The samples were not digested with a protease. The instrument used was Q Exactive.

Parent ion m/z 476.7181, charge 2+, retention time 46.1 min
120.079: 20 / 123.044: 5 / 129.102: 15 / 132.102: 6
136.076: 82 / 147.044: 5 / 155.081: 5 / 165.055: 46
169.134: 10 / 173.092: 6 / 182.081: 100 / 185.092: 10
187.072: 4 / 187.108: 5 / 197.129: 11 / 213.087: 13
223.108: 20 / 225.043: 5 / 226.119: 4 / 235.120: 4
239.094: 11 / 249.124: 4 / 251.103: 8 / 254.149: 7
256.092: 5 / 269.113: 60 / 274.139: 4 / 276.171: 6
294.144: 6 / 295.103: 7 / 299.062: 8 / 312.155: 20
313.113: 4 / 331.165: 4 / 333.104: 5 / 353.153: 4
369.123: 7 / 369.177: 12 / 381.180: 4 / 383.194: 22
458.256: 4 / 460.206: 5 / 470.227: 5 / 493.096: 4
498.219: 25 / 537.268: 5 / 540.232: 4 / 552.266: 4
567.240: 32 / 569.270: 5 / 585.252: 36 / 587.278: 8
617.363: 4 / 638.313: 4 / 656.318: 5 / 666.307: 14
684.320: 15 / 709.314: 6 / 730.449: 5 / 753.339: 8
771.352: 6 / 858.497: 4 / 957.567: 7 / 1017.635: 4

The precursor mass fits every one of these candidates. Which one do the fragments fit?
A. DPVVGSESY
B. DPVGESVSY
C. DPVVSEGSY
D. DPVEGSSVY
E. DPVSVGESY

Option B. Matches among the b and y ions: 6 for A, 9 for B, 6 for C, 6 for D and 6 for E.

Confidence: 0.98
Assigned peaks: 136.076 [imm Y]; 169.134 [PV-CO internal]; 182.081 [y1]; 185.092 [a2]; 187.072 [GE internal]; 187.108 [SV internal]; 197.129 [PV internal]; 213.087 [b2]; 251.103 [y2-H2O]; 254.149 [PVG internal]; 269.113 [y2]; 274.139 [SVS internal]; 294.144 [b3-H2O]; 312.155 [b3]; 369.177 [b4]; 383.194 [PVGE internal]; 470.227 [a5]; 498.219 [b5]; 567.240 [b6-H2O]; 585.252 [b6]; 666.307 [b7-H2O]; 684.320 [b7]; 753.339 [b8-H2O]; 771.352 [b8]